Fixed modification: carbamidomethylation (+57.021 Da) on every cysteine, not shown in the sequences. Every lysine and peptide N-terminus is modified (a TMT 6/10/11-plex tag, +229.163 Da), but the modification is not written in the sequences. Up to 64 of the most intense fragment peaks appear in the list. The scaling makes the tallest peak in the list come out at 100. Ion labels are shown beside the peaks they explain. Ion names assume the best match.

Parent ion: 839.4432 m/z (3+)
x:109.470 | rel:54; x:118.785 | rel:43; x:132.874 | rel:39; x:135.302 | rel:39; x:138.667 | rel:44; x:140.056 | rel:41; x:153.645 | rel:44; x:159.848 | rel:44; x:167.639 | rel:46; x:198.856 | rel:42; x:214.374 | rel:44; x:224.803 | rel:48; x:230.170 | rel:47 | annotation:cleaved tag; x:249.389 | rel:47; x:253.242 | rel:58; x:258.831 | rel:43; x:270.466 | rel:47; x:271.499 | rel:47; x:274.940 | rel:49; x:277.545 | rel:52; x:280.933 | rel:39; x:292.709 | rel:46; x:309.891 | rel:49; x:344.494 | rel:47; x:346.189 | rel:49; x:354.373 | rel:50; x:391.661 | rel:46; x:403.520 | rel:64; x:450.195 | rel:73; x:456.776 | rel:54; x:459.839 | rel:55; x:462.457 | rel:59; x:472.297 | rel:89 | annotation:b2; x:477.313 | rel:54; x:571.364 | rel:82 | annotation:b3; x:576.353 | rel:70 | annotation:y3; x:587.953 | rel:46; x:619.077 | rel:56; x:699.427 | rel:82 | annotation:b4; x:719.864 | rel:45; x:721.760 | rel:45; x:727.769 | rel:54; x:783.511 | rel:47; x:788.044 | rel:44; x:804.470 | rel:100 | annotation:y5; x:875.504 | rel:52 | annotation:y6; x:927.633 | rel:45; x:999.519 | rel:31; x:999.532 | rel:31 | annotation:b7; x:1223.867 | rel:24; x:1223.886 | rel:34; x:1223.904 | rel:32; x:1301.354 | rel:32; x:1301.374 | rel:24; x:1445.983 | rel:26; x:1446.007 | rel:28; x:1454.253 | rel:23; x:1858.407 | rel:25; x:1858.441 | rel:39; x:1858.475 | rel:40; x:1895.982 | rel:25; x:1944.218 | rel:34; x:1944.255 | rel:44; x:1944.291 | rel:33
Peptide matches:
- IEVQANDLGDLDEADIEAK 90%
Modifications: only the fixed ones
Monoisotopic mass: 2515.3059 Da
Explained intensity: 19%
Backbone bonds with an ion: 7 of 18
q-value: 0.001
Measured neutral mass: 2515.308 Da
Order not fixed by the main ion series: I1-E2, A5-D7, L8-E13, D15-I16, E17-K19

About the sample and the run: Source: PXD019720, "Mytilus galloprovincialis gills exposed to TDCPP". The material is from Mytilus galloprovincialis. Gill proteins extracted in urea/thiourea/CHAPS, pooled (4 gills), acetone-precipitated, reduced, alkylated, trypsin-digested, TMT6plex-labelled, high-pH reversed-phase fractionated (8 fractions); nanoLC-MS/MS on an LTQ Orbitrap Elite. Recorded for this sample: run type: fraction series; material: gills; mixed conditions: control, solvent control (acetone) and TDCPP 10 µg/L at 7 and 28 days; extract: high pH reversed-phase peptide fraction; fraction: fraction 2. Protein cleavage by trypsin. Mass spectrometer used: LTQ Orbitrap Elite.